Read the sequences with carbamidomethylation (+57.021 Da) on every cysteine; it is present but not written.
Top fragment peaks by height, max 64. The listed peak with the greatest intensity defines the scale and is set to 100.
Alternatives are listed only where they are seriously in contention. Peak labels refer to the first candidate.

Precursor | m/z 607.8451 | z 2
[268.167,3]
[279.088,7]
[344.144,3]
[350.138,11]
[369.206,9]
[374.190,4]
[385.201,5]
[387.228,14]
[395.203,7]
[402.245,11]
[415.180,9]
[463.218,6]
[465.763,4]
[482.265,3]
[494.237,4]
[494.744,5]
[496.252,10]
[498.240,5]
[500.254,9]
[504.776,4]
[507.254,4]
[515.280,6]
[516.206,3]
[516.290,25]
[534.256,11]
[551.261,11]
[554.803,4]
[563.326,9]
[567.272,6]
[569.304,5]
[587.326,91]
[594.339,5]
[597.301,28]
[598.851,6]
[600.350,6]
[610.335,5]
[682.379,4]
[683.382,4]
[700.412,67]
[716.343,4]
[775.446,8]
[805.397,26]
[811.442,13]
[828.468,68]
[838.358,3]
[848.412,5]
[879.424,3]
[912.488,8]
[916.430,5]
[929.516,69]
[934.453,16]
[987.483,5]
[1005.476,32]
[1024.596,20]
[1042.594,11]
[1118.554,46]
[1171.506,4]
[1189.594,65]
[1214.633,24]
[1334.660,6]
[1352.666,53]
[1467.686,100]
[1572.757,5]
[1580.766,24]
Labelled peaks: y4 = 402.245 | y5 +N = 516.290 | y6 +A = 587.326 | y7 +L = 700.412 | y8 +Q = 828.468 | y9 +T = 929.516 | y10 +L = 1042.594 | b4 = 387.228 | b5 +Q = 515.280 | y7-NH3 = 683.382 | y8-NH3 = 811.442 | y9-NH3 = 912.488 | y10-H2O = 1024.596 | y11-H2O++ = 563.326 | b3-H2O = 268.167 | b7-NH3 = 682.379 | prec-H2O++ = 598.851
Possible peptides:
1) ATLTQLANGGIR (prob. 99%)
PTMs: none
Mass error: -1.8 ppm
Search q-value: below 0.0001
Organism: Flavobacterium johnsoniae
Order not shown by the fragments: A1-T2, G9-R12

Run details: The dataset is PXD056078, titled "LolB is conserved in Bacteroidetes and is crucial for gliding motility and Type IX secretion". Material from Flavobacterium johnsoniae was analysed. Enzyme used for proteolysis: trypsin. These spectra were measured on timsTOF Pro.